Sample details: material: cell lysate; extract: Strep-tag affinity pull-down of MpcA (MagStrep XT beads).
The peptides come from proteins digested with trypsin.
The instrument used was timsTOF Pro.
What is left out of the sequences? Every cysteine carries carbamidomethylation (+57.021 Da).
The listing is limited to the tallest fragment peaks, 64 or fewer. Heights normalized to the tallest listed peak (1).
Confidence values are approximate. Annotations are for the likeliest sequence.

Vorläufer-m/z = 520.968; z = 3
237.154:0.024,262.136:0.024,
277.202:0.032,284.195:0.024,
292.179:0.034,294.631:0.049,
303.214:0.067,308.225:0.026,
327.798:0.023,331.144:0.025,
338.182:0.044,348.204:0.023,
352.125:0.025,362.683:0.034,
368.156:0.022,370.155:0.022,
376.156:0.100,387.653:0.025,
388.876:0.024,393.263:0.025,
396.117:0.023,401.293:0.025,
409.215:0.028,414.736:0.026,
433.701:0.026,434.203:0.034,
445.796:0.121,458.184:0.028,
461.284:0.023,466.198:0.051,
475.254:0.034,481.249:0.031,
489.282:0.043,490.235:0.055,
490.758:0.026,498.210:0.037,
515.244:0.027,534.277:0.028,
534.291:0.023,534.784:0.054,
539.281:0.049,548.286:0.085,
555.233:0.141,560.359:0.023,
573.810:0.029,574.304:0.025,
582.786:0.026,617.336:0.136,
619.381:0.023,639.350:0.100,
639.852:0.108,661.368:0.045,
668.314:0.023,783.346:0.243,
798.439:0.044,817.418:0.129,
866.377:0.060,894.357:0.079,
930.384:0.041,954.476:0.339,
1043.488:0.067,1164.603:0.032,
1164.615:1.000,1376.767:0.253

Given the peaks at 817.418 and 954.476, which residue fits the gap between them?
The difference is 137.058, which corresponds to histidine (H), residue mass 137.059.

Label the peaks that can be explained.
303.214 y2 +KR, 489.282 y4 +GE, 617.336 y6 +GA, 817.418 y8 +AE, 409.215 y8 2+, 954.476 y9 +H, 1164.615 y11 +PI, 639.350 y12 2+ +L, 1376.767 y13 +V, 284.195 b3 +ALV, 573.810 y11-H2O 2+, 574.304 y11-NH3 2+, 348.204 PIH internal, 461.284 LPIH internal, 548.286 PIHAE internal, 639.852 y12 2+ isotope

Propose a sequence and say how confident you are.
ALVLPIHAEGAGEKR
Confidence: 0.99

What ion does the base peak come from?
mz=1164.615; ion=y11; description=the last 11 residues (PIHAEGAGEKR), charge 1+

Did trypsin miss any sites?
1, after K14.